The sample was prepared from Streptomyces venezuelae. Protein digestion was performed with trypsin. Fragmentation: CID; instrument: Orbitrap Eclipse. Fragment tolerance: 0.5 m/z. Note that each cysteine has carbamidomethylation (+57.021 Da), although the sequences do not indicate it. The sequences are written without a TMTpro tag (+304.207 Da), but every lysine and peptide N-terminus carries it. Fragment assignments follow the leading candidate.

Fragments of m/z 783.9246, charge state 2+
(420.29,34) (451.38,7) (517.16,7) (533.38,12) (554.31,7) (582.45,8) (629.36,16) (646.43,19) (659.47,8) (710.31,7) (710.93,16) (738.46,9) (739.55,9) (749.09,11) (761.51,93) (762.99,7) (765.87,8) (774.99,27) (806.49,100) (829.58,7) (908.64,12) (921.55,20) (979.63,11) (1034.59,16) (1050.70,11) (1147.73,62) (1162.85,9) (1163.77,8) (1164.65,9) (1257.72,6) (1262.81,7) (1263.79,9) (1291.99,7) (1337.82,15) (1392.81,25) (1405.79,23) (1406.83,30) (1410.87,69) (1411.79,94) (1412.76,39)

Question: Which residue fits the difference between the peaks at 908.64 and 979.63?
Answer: The peaks are 70.99 apart, matching alanine (A) with residue mass 71.04.

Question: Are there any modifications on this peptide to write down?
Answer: The answer is no.

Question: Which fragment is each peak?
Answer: 420.29 b1 | 533.38 b2 | 646.43 b3 | 659.47 y7 | 761.51 b4 | 774.99 p-H2O++ | 806.49 y8 | 908.64 b5 | 921.55 y9 | 979.63 b6 | 1034.59 y10 | 1050.70 b7 | 1147.73 y11 | 1164.65 b9 | 1263.79 b10 | 1392.81 b11

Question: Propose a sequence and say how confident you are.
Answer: DLLDFAAGGVER (99%)

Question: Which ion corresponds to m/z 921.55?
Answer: m/z 921.55: y9, the last 9 residues (DFAAGGVER), charge 1+.

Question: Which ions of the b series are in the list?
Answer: b1, b2, b3, b4, b5, b6, b7, b9, b10 and b11.